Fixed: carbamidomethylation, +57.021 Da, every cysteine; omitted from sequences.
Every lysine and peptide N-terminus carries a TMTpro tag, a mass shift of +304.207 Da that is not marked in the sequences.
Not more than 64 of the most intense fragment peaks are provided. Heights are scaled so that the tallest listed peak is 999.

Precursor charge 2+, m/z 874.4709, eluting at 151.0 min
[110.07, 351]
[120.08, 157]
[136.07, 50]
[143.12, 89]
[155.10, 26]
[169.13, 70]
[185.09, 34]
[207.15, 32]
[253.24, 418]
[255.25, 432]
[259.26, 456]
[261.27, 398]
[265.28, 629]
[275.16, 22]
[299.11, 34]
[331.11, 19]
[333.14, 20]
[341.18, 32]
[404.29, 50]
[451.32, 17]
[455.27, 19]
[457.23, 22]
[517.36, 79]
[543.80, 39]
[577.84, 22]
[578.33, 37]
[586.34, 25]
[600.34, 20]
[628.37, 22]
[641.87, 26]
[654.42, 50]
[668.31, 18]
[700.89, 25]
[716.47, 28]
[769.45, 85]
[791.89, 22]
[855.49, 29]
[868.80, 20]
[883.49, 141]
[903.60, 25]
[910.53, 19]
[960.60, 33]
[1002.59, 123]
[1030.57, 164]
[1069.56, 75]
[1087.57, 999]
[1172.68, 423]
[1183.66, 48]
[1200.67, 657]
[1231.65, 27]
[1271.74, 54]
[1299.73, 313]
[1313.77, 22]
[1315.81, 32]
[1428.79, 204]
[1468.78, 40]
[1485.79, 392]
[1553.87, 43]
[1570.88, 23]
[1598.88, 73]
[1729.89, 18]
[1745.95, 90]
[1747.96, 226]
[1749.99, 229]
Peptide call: VIHDNFGIVEGLM
How sure: almost certain
Other contenders: none found
Matched intensity: 51%
Bonds covered: 11 of 12
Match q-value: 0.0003
Order not shown by the fragments: V1-I2
Peaks accounted for:
110.07 → immonium H
120.08 → immonium F
517.36 → b2
654.42 → b3
769.45 → b4
855.49 → a5
883.49 → b5
1030.57 → b6
1069.56 → b7-H2O
1087.57 → b7
1172.68 → a8
1200.67 → b8
1271.74 → a9
1299.73 → b9
1428.79 → b10
1468.78 → b11-NH3
1485.79 → b11
1570.88 → a12
1598.88 → b12

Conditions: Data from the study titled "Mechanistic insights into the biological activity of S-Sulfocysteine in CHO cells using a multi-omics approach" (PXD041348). The sample material stems from Cricetulus griseus. Experimental condition: run type: fraction series; strain: CHO-K1 GS; material: cells; extract: tryptic peptides, high pH reversed-phase fraction; fraction: fraction 3. Protease used: trypsin. Acquisition instrument: timsTOF Pro.